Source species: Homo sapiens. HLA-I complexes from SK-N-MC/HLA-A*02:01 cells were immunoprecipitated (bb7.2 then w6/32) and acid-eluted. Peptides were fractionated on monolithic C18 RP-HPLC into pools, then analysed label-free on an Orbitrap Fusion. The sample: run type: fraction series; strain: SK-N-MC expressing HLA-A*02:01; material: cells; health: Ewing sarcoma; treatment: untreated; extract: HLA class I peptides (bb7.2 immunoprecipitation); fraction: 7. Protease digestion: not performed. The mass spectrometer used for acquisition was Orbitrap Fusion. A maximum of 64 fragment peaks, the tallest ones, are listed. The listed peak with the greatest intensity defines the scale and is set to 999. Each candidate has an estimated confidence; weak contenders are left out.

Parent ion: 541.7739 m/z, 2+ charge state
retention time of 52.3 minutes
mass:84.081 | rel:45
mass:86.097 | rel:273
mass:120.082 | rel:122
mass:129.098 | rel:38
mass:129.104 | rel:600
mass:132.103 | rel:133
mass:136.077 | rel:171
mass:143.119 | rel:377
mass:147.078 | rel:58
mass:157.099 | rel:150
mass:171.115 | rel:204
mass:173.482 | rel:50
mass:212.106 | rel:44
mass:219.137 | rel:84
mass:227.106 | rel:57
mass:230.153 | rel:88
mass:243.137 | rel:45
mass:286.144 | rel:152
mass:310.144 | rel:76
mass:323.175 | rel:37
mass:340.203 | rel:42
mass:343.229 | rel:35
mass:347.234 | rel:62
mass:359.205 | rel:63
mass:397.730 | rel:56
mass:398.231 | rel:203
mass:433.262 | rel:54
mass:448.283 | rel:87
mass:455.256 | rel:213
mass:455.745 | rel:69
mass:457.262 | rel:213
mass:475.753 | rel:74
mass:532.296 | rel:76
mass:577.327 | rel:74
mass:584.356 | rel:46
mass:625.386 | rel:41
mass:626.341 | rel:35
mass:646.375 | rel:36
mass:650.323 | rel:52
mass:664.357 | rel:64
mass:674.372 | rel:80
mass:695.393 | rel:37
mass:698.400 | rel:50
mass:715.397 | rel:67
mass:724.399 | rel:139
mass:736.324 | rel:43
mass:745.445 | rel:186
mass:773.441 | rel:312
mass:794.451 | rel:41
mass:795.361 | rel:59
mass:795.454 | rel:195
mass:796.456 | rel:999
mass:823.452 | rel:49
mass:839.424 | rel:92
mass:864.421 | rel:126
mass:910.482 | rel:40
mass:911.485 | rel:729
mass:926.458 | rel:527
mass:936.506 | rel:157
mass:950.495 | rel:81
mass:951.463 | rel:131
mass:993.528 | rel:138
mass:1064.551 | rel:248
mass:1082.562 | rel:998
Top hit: GVSDFETKSL
Match probability: 99%
PTMs: none
Theoretical neutral mass: 1081.5292 Da
Explained intensity: 27%
Bonds covered: 8 of 9
Peak assignments:
84.081	Imm-K-NH3
86.097	Imm-L/I
120.082	Imm-F
129.104	a2
132.103	y1
157.099	b2
219.137	y2
347.234	y3
448.283	y4
577.327	y5
724.399	y6
736.324	b7
839.424	y7
864.421	b8
926.458	y8
951.463	b9